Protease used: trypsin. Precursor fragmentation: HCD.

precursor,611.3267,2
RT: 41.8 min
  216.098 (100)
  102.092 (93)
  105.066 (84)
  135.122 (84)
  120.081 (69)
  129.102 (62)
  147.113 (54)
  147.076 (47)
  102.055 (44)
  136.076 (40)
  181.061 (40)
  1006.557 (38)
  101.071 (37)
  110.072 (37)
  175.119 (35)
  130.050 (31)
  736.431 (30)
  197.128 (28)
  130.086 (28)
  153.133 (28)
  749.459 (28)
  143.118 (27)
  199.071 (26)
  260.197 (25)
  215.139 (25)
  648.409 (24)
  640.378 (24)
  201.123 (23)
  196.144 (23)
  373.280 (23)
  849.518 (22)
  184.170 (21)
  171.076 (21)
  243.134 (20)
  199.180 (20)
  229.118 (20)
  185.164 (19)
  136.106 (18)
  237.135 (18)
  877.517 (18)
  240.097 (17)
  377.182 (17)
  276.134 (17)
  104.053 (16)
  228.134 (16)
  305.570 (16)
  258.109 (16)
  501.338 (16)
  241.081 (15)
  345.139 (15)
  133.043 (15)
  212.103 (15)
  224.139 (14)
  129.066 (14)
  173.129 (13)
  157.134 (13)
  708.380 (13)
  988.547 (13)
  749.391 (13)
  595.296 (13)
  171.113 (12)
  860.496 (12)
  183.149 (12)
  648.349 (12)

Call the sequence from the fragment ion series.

With m/z 611.3267 and charge 2+, the precursor has a neutral mass of 1220.639 Da.

y-ion ladder, read starting at the C-terminus, from H2O plus a proton (19.018):
y1 147.113: +128.095 = K
y2 260.197: +113.084 = L/I
y3 373.280: +113.083 = L/I
y4 501.338: +128.058 = Q
y5 648.409: +147.071 = F
y6 749.459: +101.050 = T
y7 877.517: +128.058 = Q
y8 1006.557: +129.040 = E
Difference between MH+ and the last y ion: 215.09 = a gap that could be N + T, or Q + S

Take a proton (1.007) as the start and read the b series from the N-terminus:
b2 216.098: +215.091 = a gap that could be N + T, or Q + S
b3 345.139: +129.041 = E

Result: <gap 215.091>EQTFQLLK, incomplete where a mass is shown. I and L are not distinguished.

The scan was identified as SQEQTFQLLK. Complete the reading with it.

215.091 Da is SQ, whose residues add up to 215.091.
The whole peptide comes to 1220.640 Da, against 1220.639 measured.

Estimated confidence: 0.99
Peak identities:
101.071: immonium Q
102.055: immonium E
120.081: immonium F
129.102: y1-18
130.086: y1-17
147.113: y1
199.071: b2-17
216.098: b2
260.197: y2
345.139: b3
373.280: y3
377.182: internal QTF
501.338: y4
648.409: y5
749.459: y6
860.496: y7-17
877.517: y7
988.547: y8-18
1006.557: y8